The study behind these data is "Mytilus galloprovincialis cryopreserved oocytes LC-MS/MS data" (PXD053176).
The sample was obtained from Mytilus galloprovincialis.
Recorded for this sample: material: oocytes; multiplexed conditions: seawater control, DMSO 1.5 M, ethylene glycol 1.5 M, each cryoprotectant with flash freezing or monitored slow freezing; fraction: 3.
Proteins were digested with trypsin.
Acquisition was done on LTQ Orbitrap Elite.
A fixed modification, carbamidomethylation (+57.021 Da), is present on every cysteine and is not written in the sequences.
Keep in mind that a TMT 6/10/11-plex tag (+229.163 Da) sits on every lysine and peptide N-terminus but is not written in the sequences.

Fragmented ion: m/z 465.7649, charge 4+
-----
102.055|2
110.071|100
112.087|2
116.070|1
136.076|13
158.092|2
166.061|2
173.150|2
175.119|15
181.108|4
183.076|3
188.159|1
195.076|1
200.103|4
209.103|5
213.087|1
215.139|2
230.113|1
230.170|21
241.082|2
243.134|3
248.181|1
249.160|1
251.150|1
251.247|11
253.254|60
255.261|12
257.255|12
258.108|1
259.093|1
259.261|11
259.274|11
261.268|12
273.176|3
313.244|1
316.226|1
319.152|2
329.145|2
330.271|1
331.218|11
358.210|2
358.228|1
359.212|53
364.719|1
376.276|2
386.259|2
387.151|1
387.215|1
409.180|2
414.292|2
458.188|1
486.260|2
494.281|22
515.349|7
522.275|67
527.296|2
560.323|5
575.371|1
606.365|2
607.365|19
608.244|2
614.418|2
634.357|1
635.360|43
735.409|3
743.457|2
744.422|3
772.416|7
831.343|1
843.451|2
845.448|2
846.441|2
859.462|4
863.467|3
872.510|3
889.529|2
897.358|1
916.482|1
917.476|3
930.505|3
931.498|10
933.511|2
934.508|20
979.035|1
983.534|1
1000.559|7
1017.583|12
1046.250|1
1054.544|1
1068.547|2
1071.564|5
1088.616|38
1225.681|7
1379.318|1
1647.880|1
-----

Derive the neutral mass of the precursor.
1859.030 Da = 4 × (m/z − 1.00728).

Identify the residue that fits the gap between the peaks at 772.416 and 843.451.
The spacing comes out at 71.035. That corresponds to alanine (A), residue mass 71.037.

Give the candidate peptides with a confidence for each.
EYLHAQEEVKR
Match probability: 99%

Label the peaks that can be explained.
  102.06 imm. E
  110.07 imm. H
  112.09 imm. R-NH3
  136.08 imm. Y
  158.09 y1-NH3
  175.12 y1
  181.11 int. HA-CO
  200.10 int. AQ
  209.10 int. HA
  230.11 int. QE-CO
  230.17 intact tag
  241.08 int. EE-H2O
  251.15 int. LH
  258.11 int. QE
  259.09 int. EE
  316.23 y3++
  329.15 int. AQE
  331.22 a1
  359.21 b1
  387.15 int. QEE
  458.19 int. AQEE
  486.26 b6++
  494.28 a2
  515.35 y2-NH3
  522.28 b2
  607.37 a3
  614.42 y3-NH3
  635.36 b3
  743.46 y4-NH3
  744.42 a4
  772.42 b4
  843.45 b5
  872.51 y5-NH3
  889.53 y5
  1000.56 y6-NH3
  1017.58 y6
  1088.62 y7
  1225.68 y8